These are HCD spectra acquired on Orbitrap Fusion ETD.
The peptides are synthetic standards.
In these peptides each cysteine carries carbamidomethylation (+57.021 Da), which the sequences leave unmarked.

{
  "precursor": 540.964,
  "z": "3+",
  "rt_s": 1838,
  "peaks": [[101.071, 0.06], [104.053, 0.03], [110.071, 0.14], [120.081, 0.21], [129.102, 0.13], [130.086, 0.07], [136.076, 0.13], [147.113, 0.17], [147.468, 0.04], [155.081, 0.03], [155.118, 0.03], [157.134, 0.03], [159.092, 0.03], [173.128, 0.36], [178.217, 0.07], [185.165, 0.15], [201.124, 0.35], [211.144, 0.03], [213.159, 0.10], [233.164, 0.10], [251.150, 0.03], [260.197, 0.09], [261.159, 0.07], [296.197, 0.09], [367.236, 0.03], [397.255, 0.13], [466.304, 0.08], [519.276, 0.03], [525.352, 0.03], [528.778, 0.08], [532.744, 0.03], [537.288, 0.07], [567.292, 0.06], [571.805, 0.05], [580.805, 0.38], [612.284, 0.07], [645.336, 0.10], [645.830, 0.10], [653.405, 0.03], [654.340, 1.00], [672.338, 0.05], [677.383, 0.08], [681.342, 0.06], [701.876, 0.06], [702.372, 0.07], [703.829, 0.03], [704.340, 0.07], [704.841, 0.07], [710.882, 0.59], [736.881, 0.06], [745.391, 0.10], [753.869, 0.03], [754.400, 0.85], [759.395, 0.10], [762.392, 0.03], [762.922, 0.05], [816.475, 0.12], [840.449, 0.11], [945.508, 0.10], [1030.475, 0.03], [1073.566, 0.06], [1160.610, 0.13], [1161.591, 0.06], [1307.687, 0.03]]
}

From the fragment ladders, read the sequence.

For the precursor at m/z 540.964 in charge state 3+, the neutral mass is 1619.870 Da.

The y ladder begins at 19.018 (water plus a proton) and is read from the C-terminus:
y1 147.113: +128.095 = K
y2 260.197: +113.084 = L/I
y3 397.255: +137.058 = H
y4 525.352: +128.097 = K
y5 653.405: +128.053 = Q
y6 816.475: +163.070 = Y
y7 945.508: +129.033 = E
y8 1073.566: +128.058 = Q
y9 1160.610: +87.044 = S
y10 1307.687: +147.077 = F
From the last y ion to the intact peptide (MH+): 313.19 = residues left unassigned

Putting the steps together: [gap 313.19]FSQEYQKHLK. This is not a full sequence. Each L may be isoleucine.

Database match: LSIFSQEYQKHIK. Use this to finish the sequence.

313.19 = LSI (calculated 313.200)
Peptide mass: 1619.867 Da (calculated).

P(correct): 99%
Interpreted peaks: 101.07 [imm Q], 110.07 [imm H], 120.08 [imm F], 129.10 [y1-H2O], 130.09 [y1-NH3], 136.08 [imm Y], 147.11 [y1], 173.13 [a2], 201.12 [b2], 233.16 [internal-IF-CO], 251.15 [internal-HI], 260.20 [y2], 261.16 [internal-IF], 296.20 [b3-H2O], 397.26 [y3], 525.35 [y4], 528.78 [y8-NH3++], 537.29 [y8++], 571.81 [y9-H2O++], 580.81 [y9++], 645.34 [y10-H2O++], 645.83 [y10-NH3++], 653.41 [y5], 654.34 [y10++], 672.34 [b11-H2O++], 681.34 [b11++], 701.88 [y11-H2O++], 702.37 [y11-NH3++], 710.88 [y11++], 745.39 [y12-H2O++], 754.40 [y12++], 816.48 [y6], 945.51 [y7], 1073.57 [y8], 1160.61 [y9], 1307.69 [y10]